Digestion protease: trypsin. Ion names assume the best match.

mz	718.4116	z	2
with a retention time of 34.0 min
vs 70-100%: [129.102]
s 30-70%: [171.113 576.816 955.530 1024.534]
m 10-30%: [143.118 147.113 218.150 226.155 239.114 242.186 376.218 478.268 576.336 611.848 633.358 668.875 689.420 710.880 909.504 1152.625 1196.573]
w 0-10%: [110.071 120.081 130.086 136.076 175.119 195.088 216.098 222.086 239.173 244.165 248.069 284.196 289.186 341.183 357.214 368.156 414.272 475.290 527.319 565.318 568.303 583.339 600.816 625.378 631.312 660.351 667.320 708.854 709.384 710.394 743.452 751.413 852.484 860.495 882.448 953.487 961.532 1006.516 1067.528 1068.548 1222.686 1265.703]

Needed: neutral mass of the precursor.
Neutral mass = 2 × (m/z − 1.00728) = 1434.809 Da.

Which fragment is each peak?
129.10 y1-H2O | 130.09 y1-NH3 | 136.08 imm(Y) | 143.12 a2 | 147.11 y1 | 171.11 b2 | 218.15 y2 | 242.19 LK internal | 284.20 b3 | 289.19 y3 | 357.21 LKD internal | 376.22 y4 | 475.29 y5 | 527.32 b5 | 565.32 b11-H2O++ | 568.30 y11-NH3++ | 576.34 y6 | 576.82 y11++ | 633.36 y12++ | 668.88 y13++ | 689.42 y7 | 852.48 y8 | 860.50 b8 | 909.50 y9 | 961.53 b9 | 1006.52 y10-H2O | 1024.53 y10 | 1152.63 y11 | 1265.70 y12

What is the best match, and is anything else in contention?
VALKDGYLTVSAAK
Confidence: firm, 99%
Other possibilities: none

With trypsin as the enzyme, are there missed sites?
1 missed: after K4.

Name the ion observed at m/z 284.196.
m/z: 284.196 | Ion: b3 | Description: the first 3 residues (VAL), charge 1+

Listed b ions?
b2, b3, b5, b8 and b9.